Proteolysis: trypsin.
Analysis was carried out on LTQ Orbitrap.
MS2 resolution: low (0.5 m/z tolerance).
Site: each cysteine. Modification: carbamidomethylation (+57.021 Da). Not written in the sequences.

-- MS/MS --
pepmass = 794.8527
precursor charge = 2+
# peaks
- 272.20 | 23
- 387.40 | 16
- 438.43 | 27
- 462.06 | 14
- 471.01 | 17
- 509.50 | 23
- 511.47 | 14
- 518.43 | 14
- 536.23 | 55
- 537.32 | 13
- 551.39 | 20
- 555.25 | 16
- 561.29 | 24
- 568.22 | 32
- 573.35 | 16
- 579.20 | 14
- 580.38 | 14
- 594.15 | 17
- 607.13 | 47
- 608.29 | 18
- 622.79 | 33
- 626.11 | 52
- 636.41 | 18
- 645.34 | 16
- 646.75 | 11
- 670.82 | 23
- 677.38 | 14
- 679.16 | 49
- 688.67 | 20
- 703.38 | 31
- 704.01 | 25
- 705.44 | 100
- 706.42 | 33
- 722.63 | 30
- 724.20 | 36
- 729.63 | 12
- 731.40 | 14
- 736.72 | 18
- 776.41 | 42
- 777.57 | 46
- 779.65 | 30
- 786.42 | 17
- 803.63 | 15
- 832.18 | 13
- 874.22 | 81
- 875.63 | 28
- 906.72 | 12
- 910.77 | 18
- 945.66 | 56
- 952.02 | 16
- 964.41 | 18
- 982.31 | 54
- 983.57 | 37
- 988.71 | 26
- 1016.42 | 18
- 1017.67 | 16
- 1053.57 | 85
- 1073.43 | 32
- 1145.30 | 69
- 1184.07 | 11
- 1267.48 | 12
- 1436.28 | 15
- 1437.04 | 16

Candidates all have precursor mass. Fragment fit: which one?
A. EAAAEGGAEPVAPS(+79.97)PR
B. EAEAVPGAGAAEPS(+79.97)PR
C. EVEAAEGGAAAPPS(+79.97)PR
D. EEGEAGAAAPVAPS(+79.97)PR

(D)
Tally of matched b and y ions: 8 for A, 4 for B, 5 for C and 13 for D.

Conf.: 0.99
Assignments: 272.20 -> y2, 536.23 -> y4, 537.32 -> y4 isotope, 555.25 -> b6-H2O, 573.35 -> b6, 607.13 -> y5, 626.11 -> b7-H2O, 705.44 -> y7-H3PO4, 776.41 -> y8-H3PO4, 874.22 -> y8, 945.66 -> y9, 964.41 -> b11-H2O, 982.31 -> b11, 1016.42 -> y10, 1053.57 -> b12, 1073.43 -> y11